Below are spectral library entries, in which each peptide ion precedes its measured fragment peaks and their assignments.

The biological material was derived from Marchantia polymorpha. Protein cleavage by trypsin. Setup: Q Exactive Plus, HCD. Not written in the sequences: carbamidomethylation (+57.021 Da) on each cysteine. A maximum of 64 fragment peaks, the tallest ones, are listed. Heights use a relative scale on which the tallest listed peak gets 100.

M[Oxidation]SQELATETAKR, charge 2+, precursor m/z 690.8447
• 101.072 → 23 <imm Q>
• 116.082 → 15
• 129.102 → 47
• 132.933 → 15
• 138.222 → 16
• 141.105 → 15
• 147.112 → 21
• 175.119 → 75 <y(1)>
• 210.606 → 17
• 210.776 → 16
• 211.001 → 17
• 235.073 → 21 <b(2)>
• 267.817 → 19
• 267.844 → 16
• 363.134 → 19 <b(3)>
• 492.175 → 23 <b(4)>
• 550.266 → 20
• 560.243 → 38
• 565.295 → 32 <y(10)-NH3++>
• 578.254 → 59
• 601.333 → 20
• 609.300 → 24
• 627.310 → 22
• 641.306 → 56
• 649.844 → 21
• 658.837 → 79
• 672.828 → 18
• 673.294 → 53
• 681.838 → 21 <precursor-H2O++>
• 705.389 → 45 <y(6)>
• 776.428 → 100 <y(7)>
• 889.506 → 49 <y(8)>
• 1000.521 → 19
• 1018.540 → 40 <y(9)>
• 1066.148 → 20
• 1233.620 → 21 <y(11)>
Est. probability: 99%

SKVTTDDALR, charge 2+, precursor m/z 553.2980
• 101.071 → 10
• 104.071 → 3
• 108.498 → 2
• 112.087 → 2 <imm R-NH3>
• 120.081 → 3
• 122.081 → 5
• 127.086 → 5
• 129.102 → 100
• 130.086 → 3
• 136.076 → 3
• 143.081 → 3
• 147.113 → 6
• 155.081 → 5
• 157.133 → 3
• 159.076 → 4
• 170.572 → 2
• 171.113 → 6
• 173.091 → 3
• 175.119 → 15 <y(1)>
• 181.097 → 2
• 183.149 → 6
• 198.123 → 11 <b(2)-H2O>
• 199.108 → 3 <b(2)-NH3>
• 199.180 → 2
• 201.122 → 2 <internal VT>
• 216.098 → 5
• 216.134 → 52 <b(2)>
• 226.120 → 2
• 256.165 → 9
• 261.882 → 2
• 280.166 → 3
• 297.192 → 12 <b(3)-H2O>
• 308.200 → 2
• 315.202 → 21 <b(3)>
• 324.671 → 2
• 347.974 → 2
• 349.212 → 2
• 357.214 → 2
• 359.240 → 12 <y(3)>
• 372.262 → 2
• 416.248 → 5 <b(4)>
• 469.799 → 2
• 473.233 → 2
• 473.744 → 2
• 474.267 → 12 <y(4)>
• 509.779 → 4 <y(9)++>
• 535.279 → 6
• 535.769 → 2
• 536.251 → 2
• 544.290 → 9 <precursor-H2O++>
• 544.778 → 2 <precursor-NH3++>
• 589.292 → 5 <y(5)>
• 617.338 → 2
• 632.811 → 2
• 648.290 → 3
• 690.338 → 17 <y(6)>
• 747.362 → 2
• 791.387 → 76 <y(7)>
• 818.396 → 5 <b(8)>
• 860.429 → 2
• 872.447 → 4 <y(8)-H2O>
• 890.455 → 74 <y(8)>
• 891.300 → 3
• 946.456 → 5
Est. probability: 99%

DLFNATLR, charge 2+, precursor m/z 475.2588
• 118.552 → 1
• 120.072 → 2
• 120.081 → 58 <imm F>
• 129.102 → 4
• 130.065 → 4
• 130.086 → 2
• 136.075 → 9
• 141.102 → 3
• 147.112 → 5
• 155.116 → 1
• 156.102 → 3
• 159.092 → 1
• 170.059 → 1
• 173.128 → 2
• 175.118 → 11 <y(1)>
• 183.112 → 6
• 184.096 → 2
• 185.164 → 1
• 201.123 → 100 <a(2)>
• 203.120 → 2
• 204.134 → 1
• 210.529 → 1
• 217.096 → 3
• 219.112 → 1
• 229.118 → 24 <b(2)>
• 231.116 → 3
• 233.163 → 2 <internal LF-CO>
• 234.146 → 1
• 245.090 → 1
• 245.185 → 3
• 261.157 → 1 <internal LF>
• 262.117 → 7 <internal FN>
• 263.102 → 2
• 271.176 → 2 <y(2)-NH3>
• 287.107 → 1
• 288.202 → 6 <y(2)>
• 330.180 → 2
• 331.165 → 1
• 333.155 → 1 <internal FNA>
• 343.685 → 1
• 348.556 → 1
• 352.689 → 2 <y(6)-NH3++>
• 361.202 → 2 <y(6)++>
• 372.224 → 2 <y(3)-NH3>
• 376.184 → 2 <b(3)>
• 389.250 → 10 <y(3)>
• 422.733 → 1
• 438.236 → 2
• 460.287 → 18 <y(4)>
• 539.294 → 2
• 556.315 → 1 <y(5)-H2O>
• 557.302 → 9 <y(5)-NH3>
• 574.329 → 51 <y(5)>
• 585.289 → 2
• 635.349 → 2
• 672.329 → 1
• 704.373 → 6 <y(6)-NH3>
• 721.396 → 70 <y(6)>
• 721.584 → 1
• 732.354 → 2
• 747.418 → 1
• 844.458 → 3
• 845.446 → 4
• 888.588 → 1
Est. probability: 99%

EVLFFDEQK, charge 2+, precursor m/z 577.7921
• 101.071 → 6 <imm Q>
• 102.055 → 9 <a(1)>
• 102.940 → 3
• 120.072 → 3
• 120.081 → 73 <imm F>
• 129.066 → 3
• 129.102 → 16 <y(1)-H2O>
• 130.086 → 9 <y(1)-NH3>
• 136.076 → 9
• 143.118 → 17
• 147.113 → 15 <y(1)>
• 156.102 → 3
• 159.076 → 3
• 171.112 → 5
• 173.128 → 12
• 175.119 → 5
• 183.113 → 28
• 185.164 → 4 <internal VL-CO>
• 187.107 → 6
• 201.123 → 100 <a(2)>
• 201.142 → 3
• 211.107 → 14 <b(2)-H2O>
• 213.160 → 4 <internal VL>
• 215.139 → 4
• 229.095 → 3
• 229.118 → 53 <b(2)>
• 230.118 → 3
• 233.165 → 19 <internal LF-CO>
• 240.133 → 5
• 244.164 → 3
• 245.076 → 4 <internal DE>
• 257.161 → 7 <y(2)-H2O>
• 258.144 → 12 <y(2)-NH3>
• 261.159 → 9 <internal LF>
• 263.103 → 3 <internal FD>
• 267.147 → 5 <internal FF-CO>
• 275.171 → 19 <y(2)>
• 295.143 → 4 <internal FF>
• 296.198 → 4
• 324.192 → 16 <b(3)-H2O>
• 342.201 → 7 <b(3)>
• 355.067 → 5
• 373.135 → 4 <internal DEQ>
• 386.202 → 12 <y(3)-H2O>
• 392.145 → 5 <internal FDE>
• 404.214 → 11 <y(3)>
• 407.190 → 7 <y(6)++>
• 409.170 → 4
• 410.170 → 6 <internal FFD>
• 443.265 → 4
• 471.261 → 4 <b(4)-H2O>
• 519.241 → 27 <y(4)>
• 520.206 → 4 <internal FDEQ>
• 523.253 → 3 <internal LFFD>
• 539.213 → 3 <internal FFDE>
• 649.277 → 5 <y(5)-NH3>
• 666.308 → 74 <y(5)>
• 780.346 → 4
• 796.351 → 3 <y(6)-NH3>
• 813.375 → 67 <y(6)>
• 813.498 → 3
• 926.459 → 47 <y(7)>
• 952.486 → 3
• 953.477 → 5
Est. probability: 99%